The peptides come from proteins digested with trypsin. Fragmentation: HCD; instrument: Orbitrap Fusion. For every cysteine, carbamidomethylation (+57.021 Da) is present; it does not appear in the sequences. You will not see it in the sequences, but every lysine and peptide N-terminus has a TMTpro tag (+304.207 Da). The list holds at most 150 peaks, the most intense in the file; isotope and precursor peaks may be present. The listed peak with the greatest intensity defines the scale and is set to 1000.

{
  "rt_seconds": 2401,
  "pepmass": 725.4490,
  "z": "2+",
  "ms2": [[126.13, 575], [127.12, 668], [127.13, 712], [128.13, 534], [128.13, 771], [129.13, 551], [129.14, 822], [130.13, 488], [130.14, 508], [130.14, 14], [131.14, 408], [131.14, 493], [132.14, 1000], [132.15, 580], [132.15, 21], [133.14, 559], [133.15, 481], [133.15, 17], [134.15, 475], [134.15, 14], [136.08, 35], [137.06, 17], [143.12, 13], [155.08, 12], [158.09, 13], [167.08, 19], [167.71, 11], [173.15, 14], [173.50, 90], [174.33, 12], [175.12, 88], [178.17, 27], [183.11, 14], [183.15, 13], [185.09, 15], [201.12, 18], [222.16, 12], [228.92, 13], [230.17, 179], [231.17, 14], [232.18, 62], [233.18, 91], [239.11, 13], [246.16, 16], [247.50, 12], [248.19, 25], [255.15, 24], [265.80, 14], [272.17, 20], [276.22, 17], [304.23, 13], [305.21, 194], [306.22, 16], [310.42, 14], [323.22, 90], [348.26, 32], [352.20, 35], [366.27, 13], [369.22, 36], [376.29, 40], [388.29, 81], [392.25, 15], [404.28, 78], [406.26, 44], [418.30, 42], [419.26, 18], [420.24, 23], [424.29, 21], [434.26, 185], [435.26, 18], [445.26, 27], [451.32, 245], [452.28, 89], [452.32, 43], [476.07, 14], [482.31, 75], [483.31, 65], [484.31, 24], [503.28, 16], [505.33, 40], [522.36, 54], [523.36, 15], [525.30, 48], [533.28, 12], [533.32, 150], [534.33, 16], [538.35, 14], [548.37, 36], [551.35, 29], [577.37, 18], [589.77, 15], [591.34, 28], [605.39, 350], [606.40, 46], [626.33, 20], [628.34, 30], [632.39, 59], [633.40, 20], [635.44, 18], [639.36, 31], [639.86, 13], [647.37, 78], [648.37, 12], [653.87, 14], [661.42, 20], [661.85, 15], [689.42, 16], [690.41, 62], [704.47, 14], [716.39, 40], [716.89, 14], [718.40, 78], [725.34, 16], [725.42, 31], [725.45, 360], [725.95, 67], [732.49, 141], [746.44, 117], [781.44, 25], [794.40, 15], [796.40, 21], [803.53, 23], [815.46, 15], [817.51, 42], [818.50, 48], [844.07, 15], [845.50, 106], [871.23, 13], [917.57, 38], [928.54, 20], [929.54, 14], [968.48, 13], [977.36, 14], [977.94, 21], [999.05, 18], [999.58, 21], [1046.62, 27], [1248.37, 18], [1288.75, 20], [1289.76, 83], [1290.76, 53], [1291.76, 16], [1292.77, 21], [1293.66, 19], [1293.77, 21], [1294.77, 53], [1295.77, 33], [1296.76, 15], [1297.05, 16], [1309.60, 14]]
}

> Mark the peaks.
- 451.32: y1
- 605.39: y3
- 704.47: y4
- 818.50: y6
- 917.57: y7
- 434.26: b1
- 533.32: b2
- 632.39: b3
- 689.42: b4
- 746.44: b5
- 845.50: b6
- 999.58: b8
- 406.26: a1
- 505.33: a2
- 661.42: a4
- 817.51: a6
- 725.45: precursor++
- 305.21: tag ion
- 126.13: reporter ion
- 127.12: reporter ion
- 127.13: reporter ion
- 128.13: reporter ion
- 128.13: reporter ion
- 129.13: reporter ion
- 129.14: reporter ion
- 130.13: reporter ion
- 130.14: reporter ion
- 130.14: reporter ion
- 131.14: reporter ion
- 131.14: reporter ion
- 132.14: reporter ion
- 132.15: reporter ion
- 132.15: reporter ion
- 133.14: reporter ion
- 133.15: reporter ion
- 133.15: reporter ion
- 134.15: reporter ion
- 134.15: reporter ion
- 306.22: tag ion isotope
- 435.26: b1 isotope
- 452.32: y1 isotope
- 534.33: b2 isotope
- 606.40: y3 isotope
- 633.40: b3 isotope
- 725.95: precursor++ isotope

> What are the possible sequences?
EVVGGVPGK - secure, 99%

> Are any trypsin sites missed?
No.